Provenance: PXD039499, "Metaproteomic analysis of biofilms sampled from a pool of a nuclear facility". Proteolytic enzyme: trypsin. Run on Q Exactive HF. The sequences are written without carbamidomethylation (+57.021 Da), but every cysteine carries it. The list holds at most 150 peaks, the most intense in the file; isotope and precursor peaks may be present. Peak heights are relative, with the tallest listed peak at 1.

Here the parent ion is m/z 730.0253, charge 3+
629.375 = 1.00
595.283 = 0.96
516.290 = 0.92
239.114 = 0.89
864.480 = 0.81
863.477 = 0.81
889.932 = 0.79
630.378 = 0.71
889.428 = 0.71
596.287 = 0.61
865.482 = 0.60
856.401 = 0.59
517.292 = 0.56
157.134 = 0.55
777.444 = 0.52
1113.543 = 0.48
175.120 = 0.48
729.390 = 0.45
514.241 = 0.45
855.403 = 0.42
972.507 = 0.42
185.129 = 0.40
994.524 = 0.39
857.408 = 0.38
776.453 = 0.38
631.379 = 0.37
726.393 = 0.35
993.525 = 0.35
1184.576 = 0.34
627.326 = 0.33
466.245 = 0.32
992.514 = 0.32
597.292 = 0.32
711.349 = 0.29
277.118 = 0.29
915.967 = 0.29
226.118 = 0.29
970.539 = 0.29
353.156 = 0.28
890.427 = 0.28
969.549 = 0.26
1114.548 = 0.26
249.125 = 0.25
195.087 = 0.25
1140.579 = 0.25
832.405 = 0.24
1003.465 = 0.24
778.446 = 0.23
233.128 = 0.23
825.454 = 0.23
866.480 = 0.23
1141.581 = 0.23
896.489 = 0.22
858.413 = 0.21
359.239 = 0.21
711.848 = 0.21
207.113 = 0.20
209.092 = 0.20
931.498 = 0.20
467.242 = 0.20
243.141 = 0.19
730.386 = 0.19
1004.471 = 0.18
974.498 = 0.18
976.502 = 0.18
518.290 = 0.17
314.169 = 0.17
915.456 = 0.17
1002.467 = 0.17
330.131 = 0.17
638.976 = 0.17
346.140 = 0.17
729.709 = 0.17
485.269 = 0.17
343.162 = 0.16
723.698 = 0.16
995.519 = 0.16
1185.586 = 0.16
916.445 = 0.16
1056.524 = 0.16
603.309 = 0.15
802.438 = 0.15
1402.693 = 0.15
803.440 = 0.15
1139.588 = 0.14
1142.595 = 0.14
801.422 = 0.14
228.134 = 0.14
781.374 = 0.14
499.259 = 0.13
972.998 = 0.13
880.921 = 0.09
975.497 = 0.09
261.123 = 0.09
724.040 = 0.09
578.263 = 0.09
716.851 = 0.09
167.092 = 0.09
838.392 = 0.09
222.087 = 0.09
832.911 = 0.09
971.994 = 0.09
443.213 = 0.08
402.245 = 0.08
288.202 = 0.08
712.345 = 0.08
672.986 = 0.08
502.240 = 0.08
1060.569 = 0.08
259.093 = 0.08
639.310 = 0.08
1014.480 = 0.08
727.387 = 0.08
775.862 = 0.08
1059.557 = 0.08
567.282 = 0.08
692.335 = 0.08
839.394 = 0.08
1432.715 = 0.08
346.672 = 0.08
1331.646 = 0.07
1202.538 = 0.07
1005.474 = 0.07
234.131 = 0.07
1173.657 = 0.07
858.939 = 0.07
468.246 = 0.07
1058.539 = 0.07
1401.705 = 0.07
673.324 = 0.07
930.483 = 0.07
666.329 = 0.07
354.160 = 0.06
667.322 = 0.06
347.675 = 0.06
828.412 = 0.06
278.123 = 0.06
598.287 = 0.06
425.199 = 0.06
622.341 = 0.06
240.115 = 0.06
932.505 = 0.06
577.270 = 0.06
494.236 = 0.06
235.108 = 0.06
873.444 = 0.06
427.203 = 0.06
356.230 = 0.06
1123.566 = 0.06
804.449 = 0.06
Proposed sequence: ALEEALETFAGCAVVISHDR
Match confidence: firm
PTMs: only the fixed ones
Bond coverage: 15 of 19
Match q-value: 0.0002
Neutral mass: 2187.054 Da
Residues the ladder does not order: A1-L2, V15-S17, H18-D19
Marked peaks: 157.134 -> a2, 1113.543 -> y10, 175.120 -> y1, 514.241 -> b5, 185.129 -> b2, 726.393 -> y6, 1184.576 -> y11, 627.326 -> b6, 1114.548 -> y10 isotope, 825.454 -> y7, 896.489 -> y8, 314.169 -> b3, 1002.467 -> y18^2+, 330.131 -> int EEA, 1185.586 -> y11 isotope, 1056.524 -> y9, 781.374 -> y14^2+, 716.851 -> y13^2+, 443.213 -> b4, 1432.715 -> y13, 1331.646 -> y12, 666.329 -> y12^2+, 425.199 -> b4-H2O, 873.444 -> y16^2+, 427.203 -> y3
Looks chimeric with: NKLNDLEDALQQAKEDLAR, charge 3, m/z 728.71; its peaks: 356.230 -> b3, 359.239 -> y3, 603.309 -> y5, 802.438 -> y7